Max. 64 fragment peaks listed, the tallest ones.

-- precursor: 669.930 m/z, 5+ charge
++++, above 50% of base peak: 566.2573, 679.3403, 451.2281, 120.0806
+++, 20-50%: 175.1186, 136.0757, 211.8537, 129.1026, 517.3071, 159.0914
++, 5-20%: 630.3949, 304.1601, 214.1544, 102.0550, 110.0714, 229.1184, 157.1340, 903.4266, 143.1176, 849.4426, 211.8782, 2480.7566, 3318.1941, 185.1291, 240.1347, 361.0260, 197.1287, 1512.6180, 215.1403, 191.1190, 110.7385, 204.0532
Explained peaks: y1 at 175.1186; y2 at 304.1601; y3 at 451.2281; y4 at 566.2573; y5 at 679.3403; y7 at 849.4426; b8 at 903.4266; internal IA-CO at 157.1340; internal IA at 185.1291; internal DI at 229.1184; immonium E at 102.0550; immonium H at 110.0714; immonium F at 120.0806; immonium Y at 136.0757; immonium W at 159.0914
Putative peptide: WGEKPSFAYEPKPHWDIADELGILDFER
Assignment confidence: 0.90
Mods: none | Elemental formula: C157H221N37O45 | Bonds covered: 7 of 27 | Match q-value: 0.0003 | Neutral mass: 3344.614 Da | Residues the ladder does not order: W1-A8, Y9-L21, G22-I23

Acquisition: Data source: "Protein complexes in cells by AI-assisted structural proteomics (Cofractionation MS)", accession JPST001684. The biological source of the sample is Bacillus subtilis subsp. subtilis str. 168. Sample details: strain: 168. Protease: trypsin. Acquisition was done on Q Exactive.